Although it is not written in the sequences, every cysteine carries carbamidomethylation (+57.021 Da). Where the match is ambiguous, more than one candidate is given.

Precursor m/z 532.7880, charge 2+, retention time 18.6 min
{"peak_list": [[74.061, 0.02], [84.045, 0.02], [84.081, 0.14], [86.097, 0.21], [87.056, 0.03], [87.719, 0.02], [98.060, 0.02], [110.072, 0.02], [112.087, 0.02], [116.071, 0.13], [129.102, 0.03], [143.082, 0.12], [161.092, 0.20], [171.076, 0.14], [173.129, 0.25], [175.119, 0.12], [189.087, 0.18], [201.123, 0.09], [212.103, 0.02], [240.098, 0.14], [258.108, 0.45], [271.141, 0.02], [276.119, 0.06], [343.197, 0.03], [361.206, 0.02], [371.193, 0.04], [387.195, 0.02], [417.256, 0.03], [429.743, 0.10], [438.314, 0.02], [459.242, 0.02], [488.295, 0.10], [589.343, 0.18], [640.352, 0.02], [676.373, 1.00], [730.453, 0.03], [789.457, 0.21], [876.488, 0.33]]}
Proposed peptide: STSISTAK[GG]R
Estimated probability: 99%
Next best: none found
Modified residues: a diglycine remnant of ubiquitin on K8
Chemical formula: C42H77N15O17
Monoisotopic mass: 1063.5622 Da
Intensity explained: 81%
Bonds covered: 7 of 8
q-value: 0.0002
Source protein: DNA polymerase epsilon catalytic subunit A (Pole, Q9WVF7)
Protein positions: 1051-1059
Measured neutral mass: 1063.561 Da
Ion assignments: [(74.06, "imm. T"), (86.10, "imm. L/I"), (112.09, "imm. R-NH3"), (161.09, "a2"), (171.08, "b2-H2O"), (173.13, "int SI-CO"), (175.12, "y1"), (189.09, "b2"), (201.12, "int SI"), (258.11, "b3-H2O"), (276.12, "b3"), (371.19, "b4-H2O"), (417.26, "y2"), (429.74, "y7-H2O++"), (488.30, "y3"), (589.34, "y4"), (676.37, "y5"), (789.46, "y6"), (876.49, "y7")]

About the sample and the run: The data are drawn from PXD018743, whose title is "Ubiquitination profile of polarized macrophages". Species of origin: Mus musculus. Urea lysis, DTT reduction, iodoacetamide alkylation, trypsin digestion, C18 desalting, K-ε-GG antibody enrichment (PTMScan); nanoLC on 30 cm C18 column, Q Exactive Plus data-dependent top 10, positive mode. Experimental condition: material: macrophages; treatment: interleukin-4; extract: K-ε-GG ubiquitin remnant peptide enrichment. Digestion protease: trypsin. The method of fragmentation was HCD.